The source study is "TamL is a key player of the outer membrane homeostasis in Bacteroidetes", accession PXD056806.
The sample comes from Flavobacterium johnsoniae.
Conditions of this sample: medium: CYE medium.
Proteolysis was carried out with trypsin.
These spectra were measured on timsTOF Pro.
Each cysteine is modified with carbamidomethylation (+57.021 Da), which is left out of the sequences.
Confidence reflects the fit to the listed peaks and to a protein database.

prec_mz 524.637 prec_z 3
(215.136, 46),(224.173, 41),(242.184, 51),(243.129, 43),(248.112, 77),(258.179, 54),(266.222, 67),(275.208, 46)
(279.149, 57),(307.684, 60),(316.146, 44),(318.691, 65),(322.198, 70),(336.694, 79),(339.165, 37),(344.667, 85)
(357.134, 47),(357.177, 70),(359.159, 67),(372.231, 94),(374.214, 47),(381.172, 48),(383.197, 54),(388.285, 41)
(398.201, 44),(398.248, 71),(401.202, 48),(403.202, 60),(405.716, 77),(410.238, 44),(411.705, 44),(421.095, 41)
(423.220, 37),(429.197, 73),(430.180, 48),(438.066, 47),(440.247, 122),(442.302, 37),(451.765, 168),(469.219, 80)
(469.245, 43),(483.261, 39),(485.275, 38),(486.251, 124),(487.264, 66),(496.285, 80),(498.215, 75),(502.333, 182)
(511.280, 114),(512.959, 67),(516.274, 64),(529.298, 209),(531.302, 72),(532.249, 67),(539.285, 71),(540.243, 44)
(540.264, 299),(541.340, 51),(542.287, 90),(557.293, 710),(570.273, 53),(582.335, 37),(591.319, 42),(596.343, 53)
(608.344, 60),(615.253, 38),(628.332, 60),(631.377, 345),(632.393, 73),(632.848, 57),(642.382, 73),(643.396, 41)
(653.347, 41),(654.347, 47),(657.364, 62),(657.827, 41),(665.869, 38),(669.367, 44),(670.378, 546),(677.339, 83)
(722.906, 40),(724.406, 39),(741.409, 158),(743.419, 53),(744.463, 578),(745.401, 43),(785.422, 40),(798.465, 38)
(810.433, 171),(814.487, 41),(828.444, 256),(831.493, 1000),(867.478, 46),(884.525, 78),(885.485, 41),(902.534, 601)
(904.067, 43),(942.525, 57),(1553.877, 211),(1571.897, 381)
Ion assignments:
224.173 → b2-18
242.184 → b2
258.179 → y2-17
275.208 → y2
279.149 → b5^2+
307.684 → y5-17^2+
339.165 → int LEN-18
357.177 → int LEN
388.285 → y3
401.202 → int ASLE
405.716 → b8-18^2+
429.197 → int IEDA
451.765 → y8^2+
486.251 → b4
502.333 → y4
529.298 → a5
539.285 → b5-18
540.264 → b5-17
557.293 → b5
631.377 → y5
642.382 → a6
653.347 → b6-17
665.869 → y12^2+
670.378 → b6
741.409 → b7
744.463 → y6
810.433 → b8-18
828.444 → b8
831.493 → y7
884.525 → y8-18
902.534 → y8
1571.897 → prec
Matches: {"KIEDAIASLENIKK": "99%"}
Formula: C69H122N18O23; Bonds covered: 10 of 13; Protein: Hydrophobic/amphiphilic exporter-1, HAE1 family (SAMN05444388_101682, A0A1M5H3U1); Species: Flavobacterium johnsoniae; Precursor neutral mass: 1570.889 Da; Order not fixed by the main ion series: K1-I2, E3-D4